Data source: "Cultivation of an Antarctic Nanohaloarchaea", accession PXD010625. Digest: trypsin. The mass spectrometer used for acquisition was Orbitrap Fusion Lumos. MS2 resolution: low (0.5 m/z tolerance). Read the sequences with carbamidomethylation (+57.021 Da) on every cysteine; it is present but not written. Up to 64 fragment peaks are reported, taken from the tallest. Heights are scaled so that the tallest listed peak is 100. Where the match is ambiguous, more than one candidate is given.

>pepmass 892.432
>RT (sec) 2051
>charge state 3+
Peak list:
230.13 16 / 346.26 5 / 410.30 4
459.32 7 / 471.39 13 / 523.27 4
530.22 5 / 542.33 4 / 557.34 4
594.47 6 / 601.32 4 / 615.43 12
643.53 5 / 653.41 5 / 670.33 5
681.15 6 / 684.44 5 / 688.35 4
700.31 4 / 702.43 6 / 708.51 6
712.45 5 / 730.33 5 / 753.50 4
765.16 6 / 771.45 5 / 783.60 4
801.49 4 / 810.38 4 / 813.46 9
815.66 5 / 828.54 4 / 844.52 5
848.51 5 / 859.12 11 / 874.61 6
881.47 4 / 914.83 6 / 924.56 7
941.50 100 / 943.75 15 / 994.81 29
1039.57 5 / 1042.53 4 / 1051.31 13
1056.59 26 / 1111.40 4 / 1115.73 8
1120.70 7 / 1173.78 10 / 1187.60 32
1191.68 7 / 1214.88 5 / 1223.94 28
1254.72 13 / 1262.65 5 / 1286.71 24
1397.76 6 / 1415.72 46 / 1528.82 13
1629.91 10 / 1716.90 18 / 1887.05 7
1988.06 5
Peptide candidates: {"TQTDELTGLSTIEVMDPNDRPASGK": 0.99}
PTMs: none
Bonds covered: 17 of 24
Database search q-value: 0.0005
Precursor neutral mass: 2674.274 Da
Order not fixed by the main ion series: T1-Q2, T3-D4, G8-L9, P21-K25
Ions assigned:
* 941.50 = y9
* 1415.72 = y13
* 1187.60 = y11
* 994.81 = y19^2+
* 1223.94 = y23^2+
* 1056.59 = y10
* 1286.71 = y12
* 1716.90 = y16
* 230.13 = b2
* 943.75 = y18^2+
* 1051.31 = y20^2+
* 1528.82 = y14
* 471.39 = y9^2+
* 615.43 = y6
* 1629.91 = y15
* 1115.73 = y21^2+
* 924.56 = y9-NH3
* 459.32 = y5
* 1887.05 = y18
* 1397.76 = y13-H2O
* 765.16 = y14^2+
* 708.51 = y13^2+
* 594.47 = y11^2+
* 771.45 = b7-H2O
* 815.66 = y15^2+
* 730.33 = y7
* 844.52 = y8
* 670.33 = b6-H2O
* 1988.06 = y19
* 1039.57 = y10-NH3
* 712.45 = y7-H2O
* 557.34 = b5-H2O
* 801.49 = b15-H2O^2+
* 688.35 = b6
* 828.54 = b8-H2O